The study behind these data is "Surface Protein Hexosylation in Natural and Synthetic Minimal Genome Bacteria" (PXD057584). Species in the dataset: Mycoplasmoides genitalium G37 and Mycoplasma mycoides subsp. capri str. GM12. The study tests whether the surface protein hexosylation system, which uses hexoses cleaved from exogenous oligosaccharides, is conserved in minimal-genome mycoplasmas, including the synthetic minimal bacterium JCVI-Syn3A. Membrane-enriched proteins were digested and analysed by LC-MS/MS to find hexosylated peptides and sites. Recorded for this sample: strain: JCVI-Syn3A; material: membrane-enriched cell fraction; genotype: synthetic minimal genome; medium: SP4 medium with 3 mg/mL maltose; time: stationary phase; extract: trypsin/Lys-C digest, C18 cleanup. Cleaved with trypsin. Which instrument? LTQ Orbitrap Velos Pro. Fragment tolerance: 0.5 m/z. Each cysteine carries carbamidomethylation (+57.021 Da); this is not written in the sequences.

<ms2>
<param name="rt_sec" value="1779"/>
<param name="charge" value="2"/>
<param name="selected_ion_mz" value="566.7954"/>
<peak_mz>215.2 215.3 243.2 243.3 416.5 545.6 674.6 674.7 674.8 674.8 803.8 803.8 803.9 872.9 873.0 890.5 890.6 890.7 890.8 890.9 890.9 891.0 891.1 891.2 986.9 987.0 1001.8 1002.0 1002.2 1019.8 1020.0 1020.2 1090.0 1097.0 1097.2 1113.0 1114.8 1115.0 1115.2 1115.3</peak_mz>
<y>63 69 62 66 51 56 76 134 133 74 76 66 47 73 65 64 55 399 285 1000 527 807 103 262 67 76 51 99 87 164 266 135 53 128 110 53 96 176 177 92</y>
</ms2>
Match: IESEEELRK - 90%
Elemental formula: C47H81N13O19
Theoretical neutral mass: 1131.5772 Da
Bonds covered: 7 of 8
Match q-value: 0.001
From protein: Cell division protein FtsZ (ftsZ, A0AAE2EJT1)
Location: 80-88
Observed mass: 1131.576 Da
Cleavage: one end was not made by the enzyme
Fragment assignments:
m/z 890.9: y7
m/z 1019.8: y8
m/z 674.7: y5
m/z 803.8: y6
m/z 872.9: y7-H2O
m/z 215.3: a2
m/z 986.9: b8
m/z 243.3: b2
m/z 545.6: y4
m/z 416.5: y3
m/z 1001.8: y8-H2O